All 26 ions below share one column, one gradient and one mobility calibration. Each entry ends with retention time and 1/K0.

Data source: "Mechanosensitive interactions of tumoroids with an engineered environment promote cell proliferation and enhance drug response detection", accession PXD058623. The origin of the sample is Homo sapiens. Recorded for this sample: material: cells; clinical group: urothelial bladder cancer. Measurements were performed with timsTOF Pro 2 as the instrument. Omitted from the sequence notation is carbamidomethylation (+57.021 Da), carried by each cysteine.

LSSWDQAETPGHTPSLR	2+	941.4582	20.6	1.073
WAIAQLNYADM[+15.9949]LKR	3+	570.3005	30.7	0.810
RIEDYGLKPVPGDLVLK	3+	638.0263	27.8	0.861
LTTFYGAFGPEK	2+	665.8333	30.3	0.930
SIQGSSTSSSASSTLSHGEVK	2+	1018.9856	11.2	1.232
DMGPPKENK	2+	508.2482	6.1	0.815
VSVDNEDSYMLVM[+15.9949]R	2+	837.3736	25.4	1.013
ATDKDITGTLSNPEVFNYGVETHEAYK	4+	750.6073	27.8	0.968
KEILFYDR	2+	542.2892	20.0	0.846
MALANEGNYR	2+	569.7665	14.6	0.845
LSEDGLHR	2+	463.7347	8.4	0.779
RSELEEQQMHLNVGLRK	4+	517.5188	17.8	0.769
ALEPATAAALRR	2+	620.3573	15.5	0.938
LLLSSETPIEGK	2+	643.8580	25.1	0.926
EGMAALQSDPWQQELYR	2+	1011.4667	34.0	1.142
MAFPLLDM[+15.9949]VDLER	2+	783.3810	41.4	1.010
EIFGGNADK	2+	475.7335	13.2	0.765
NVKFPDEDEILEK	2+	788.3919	25.8	1.011
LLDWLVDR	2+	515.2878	37.2	0.840
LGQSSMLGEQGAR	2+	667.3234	15.2	0.910
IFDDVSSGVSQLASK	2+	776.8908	28.3	1.005
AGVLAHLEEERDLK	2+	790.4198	20.4	1.070
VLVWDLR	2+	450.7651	32.9	0.793
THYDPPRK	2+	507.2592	4.6	0.781
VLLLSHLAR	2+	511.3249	24.4	0.887
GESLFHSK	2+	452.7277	10.5	0.779